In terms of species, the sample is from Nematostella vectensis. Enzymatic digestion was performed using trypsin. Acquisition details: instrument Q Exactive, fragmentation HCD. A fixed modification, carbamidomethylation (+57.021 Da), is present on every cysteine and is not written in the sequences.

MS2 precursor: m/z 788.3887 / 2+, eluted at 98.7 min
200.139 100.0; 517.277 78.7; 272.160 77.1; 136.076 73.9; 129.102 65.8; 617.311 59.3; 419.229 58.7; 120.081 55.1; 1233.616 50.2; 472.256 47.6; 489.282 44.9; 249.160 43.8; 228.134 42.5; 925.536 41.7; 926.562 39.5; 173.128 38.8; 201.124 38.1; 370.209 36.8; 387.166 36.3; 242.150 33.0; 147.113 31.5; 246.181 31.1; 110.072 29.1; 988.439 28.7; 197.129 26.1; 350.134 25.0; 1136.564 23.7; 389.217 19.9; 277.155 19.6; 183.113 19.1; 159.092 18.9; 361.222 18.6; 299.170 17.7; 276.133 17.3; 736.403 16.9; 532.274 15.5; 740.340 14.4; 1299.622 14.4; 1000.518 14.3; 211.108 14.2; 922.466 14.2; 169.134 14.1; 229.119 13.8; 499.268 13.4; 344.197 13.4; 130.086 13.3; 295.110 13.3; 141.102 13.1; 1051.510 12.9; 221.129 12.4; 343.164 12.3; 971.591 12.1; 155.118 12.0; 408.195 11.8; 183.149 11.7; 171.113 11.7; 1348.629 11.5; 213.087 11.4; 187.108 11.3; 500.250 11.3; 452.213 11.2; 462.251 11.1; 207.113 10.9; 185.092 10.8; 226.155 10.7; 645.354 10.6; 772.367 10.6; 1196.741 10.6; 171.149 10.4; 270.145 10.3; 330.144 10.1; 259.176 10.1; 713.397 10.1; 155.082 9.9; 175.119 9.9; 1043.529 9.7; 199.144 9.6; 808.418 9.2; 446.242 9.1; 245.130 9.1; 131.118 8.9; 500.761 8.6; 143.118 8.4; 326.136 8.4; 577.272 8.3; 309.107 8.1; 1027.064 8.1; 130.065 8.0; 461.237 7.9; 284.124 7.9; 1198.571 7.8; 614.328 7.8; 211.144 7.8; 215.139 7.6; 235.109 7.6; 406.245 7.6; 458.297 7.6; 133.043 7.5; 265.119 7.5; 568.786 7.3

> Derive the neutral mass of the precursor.
The calculation (m/z − 1.00728) × 2 returns 1574.763 Da.

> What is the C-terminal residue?
It is lysine (K).

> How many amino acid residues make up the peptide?
Peptide length = 13 residues.

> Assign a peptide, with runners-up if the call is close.
#1 NIDPPIWYDTDVK [99%]

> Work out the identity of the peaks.
129.10 (y1-H2O), 130.09 (y1-NH3), 136.08 (immonium Y), 147.11 (y1), 159.09 (immonium W), 200.14 (a2), 211.11 (b2-NH3), 228.13 (b2), 246.18 (y2), 326.14 (b3-NH3), 343.16 (b3), 462.25 (y4), 568.79 (y9^2), 577.27 (y5), 617.31 (y10^2), 740.34 (y6), 772.37 (internal PPIWYD), 1136.56 (y9), 1233.62 (y10), 1348.63 (y11)

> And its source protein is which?
Protein HID1 (NEMVEDRAFT_v1g198576, A7RKV1), residues 677 to 689.

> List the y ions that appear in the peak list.
y1, y2, y4, y5, y6, y9, y10 and y11.

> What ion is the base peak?
The peak at m/z 200.139 belongs to a2, i.e. the first 2 residues (NI), charge 1+, minus CO.

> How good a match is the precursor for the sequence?
m/z calculated: 788.3881. Resulting error: +0.7 ppm.